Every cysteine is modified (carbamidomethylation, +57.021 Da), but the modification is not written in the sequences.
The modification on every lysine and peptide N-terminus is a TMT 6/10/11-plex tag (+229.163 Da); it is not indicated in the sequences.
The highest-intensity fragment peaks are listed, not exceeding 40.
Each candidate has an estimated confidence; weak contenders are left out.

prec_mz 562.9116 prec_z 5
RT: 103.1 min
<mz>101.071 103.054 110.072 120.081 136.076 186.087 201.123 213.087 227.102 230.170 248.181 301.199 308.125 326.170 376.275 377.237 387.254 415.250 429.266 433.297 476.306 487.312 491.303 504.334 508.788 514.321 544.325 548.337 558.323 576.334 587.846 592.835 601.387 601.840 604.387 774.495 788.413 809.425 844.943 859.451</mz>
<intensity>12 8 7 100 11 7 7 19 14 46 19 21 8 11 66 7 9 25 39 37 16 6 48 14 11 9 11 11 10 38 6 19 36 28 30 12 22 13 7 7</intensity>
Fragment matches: imm(Q) 101.071 | imm(F) 120.081 | tag ion 230.170 | y3^2 301.199 | y1 376.275 | y2 504.334 | b7^2 508.788 | b8^2 558.323 | b9-H2O^2 592.835 | y3 601.387 | b9^2 601.840 | b14^2 809.425 | b15^2 844.943
Best candidate: ERPGLFSVSVGGSDAFINFPQK (high, 90%)
Modifications: only the fixed ones
Molecular formula: C123[13C]8H202N30[15N]2O36
Theoretical neutral mass: 2809.5169 Da
Error: +1.7 ppm
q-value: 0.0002
Measured neutral mass: 2809.522 Da

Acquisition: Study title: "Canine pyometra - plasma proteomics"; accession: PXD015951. Sample origin: Canis lupus familiaris. Conditions of this sample: material: blood plasma. Enzymatic digestion was performed using trypsin. Acquisition was done on Q Exactive Plus.